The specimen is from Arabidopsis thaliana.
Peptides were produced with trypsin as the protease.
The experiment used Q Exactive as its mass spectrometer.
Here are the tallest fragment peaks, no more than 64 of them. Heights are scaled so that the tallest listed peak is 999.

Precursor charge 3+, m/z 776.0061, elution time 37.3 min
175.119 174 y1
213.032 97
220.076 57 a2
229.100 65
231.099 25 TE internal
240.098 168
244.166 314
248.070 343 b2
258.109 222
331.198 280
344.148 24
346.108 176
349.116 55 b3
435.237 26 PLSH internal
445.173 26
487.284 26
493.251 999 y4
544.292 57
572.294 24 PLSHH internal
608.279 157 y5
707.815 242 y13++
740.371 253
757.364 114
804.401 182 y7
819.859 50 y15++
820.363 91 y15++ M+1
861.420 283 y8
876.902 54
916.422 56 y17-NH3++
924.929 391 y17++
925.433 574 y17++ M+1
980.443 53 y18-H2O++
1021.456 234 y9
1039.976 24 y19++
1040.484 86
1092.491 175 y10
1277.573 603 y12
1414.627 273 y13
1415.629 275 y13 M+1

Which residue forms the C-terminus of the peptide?
R, that is, arginine.

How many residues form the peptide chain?
Number of residues: 21.

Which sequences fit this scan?
1. SC[Carbamidomethyl]TEPLSHHGQAC[Carbamidomethyl]GPVDGNFR (99%)

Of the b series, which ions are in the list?
b2 and b3.

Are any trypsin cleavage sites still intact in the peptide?
No.